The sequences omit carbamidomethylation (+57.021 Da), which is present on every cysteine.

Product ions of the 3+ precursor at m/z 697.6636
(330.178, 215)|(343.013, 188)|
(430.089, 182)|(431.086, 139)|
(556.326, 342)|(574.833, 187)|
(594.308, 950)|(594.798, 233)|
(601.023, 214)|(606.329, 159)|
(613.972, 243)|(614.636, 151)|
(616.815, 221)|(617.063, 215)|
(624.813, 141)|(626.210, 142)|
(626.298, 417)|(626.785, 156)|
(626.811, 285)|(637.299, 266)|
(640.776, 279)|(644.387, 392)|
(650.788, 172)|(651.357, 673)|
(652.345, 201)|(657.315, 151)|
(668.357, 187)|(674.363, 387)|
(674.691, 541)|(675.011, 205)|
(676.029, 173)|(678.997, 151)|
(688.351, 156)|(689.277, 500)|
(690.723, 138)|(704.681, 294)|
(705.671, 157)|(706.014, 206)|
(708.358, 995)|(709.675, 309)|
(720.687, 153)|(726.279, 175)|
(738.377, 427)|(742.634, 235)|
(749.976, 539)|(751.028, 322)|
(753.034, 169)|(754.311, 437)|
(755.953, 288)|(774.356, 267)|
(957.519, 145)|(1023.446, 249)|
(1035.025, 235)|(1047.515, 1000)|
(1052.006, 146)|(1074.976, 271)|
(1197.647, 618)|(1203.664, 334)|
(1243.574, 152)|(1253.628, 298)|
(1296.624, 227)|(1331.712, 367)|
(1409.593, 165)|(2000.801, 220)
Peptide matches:
1. LGIADLVEPETDDQGNYNK	uncertain, 60%
Precursor neutral mass: 2089.969 Da
Peak identities:
- y11++, 640.776
- b12, 1253.628
- y12, 1409.593

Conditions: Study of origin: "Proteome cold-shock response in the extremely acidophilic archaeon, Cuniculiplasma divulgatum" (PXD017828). organism=Cuniculiplasma divulgatum. Proteolysis: trypsin.